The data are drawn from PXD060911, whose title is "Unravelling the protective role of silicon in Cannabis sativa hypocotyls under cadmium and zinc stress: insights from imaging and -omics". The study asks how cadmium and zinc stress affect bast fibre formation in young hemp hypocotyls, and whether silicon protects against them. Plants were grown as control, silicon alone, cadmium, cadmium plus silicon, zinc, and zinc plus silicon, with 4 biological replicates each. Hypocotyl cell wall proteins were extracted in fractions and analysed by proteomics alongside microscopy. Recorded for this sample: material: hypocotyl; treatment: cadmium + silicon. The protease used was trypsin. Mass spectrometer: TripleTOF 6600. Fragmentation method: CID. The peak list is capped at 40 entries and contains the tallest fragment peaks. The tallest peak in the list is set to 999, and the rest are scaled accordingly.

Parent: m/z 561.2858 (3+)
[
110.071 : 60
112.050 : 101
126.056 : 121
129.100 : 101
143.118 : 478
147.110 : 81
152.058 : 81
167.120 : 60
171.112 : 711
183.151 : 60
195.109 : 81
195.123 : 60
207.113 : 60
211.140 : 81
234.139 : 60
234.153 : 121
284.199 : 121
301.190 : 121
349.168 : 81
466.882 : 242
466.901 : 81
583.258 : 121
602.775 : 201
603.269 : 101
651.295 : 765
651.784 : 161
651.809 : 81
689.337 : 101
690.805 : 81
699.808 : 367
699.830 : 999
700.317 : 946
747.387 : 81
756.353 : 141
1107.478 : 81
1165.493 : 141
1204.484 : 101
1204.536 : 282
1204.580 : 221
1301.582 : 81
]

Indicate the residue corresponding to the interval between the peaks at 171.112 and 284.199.
The match is leucine or isoleucine (L/I): gap 113.087, residue mass 113.084.

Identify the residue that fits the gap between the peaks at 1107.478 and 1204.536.
Spacing 97.058 -> proline (P), residue mass 97.053.

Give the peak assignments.
143.118 -> a2, 147.110 -> y1, 171.112 -> b2, 284.199 -> b3, 349.168 -> y3, 466.882 -> y13+++, 602.775 -> y11++, 651.295 -> y12++, 689.337 -> y6, 690.805 -> y13-H2O++, 699.830 -> y13++, 756.353 -> y14++, 1107.478 -> y10, 1204.536 -> y11, 1301.582 -> y12

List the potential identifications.
AVIPPPSSEDKPDDSK
P(correct): 0.99
Runners-up: -